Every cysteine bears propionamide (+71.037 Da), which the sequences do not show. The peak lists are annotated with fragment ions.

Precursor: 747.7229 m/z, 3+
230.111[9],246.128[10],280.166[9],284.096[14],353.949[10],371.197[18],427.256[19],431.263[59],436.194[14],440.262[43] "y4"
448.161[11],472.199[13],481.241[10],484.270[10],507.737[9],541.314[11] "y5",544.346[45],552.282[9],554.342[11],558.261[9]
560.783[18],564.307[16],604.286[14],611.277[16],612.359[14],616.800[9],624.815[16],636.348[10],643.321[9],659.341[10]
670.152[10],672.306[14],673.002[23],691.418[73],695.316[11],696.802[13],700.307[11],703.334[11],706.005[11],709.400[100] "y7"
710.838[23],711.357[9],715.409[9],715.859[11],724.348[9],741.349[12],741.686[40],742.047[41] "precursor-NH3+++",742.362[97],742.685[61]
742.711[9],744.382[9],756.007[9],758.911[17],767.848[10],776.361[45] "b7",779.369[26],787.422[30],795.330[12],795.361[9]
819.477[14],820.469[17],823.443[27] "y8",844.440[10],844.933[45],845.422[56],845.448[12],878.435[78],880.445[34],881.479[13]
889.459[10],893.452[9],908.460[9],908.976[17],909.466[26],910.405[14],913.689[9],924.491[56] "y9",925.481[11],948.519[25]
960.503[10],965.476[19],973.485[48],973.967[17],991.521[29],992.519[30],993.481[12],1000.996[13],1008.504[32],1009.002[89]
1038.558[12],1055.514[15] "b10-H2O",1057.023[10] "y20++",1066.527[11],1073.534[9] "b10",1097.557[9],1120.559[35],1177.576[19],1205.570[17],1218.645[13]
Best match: KSDCTGLPLSMLTNPATPPAR
Confidence in the match: 90%
Formula: C95H161N27O31S2
Matched intensity: 16%
Backbone bonds with an ion: 8 of 20

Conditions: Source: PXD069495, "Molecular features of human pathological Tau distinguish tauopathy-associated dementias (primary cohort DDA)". The sample originates from Homo sapiens. The sample: material: cerebral cortex; clinical group: Alzheimer disease; extract: sarkosyl-insoluble fraction. The protein sample was treated with trypsin for digestion. Source instrument: timsTOF Pro.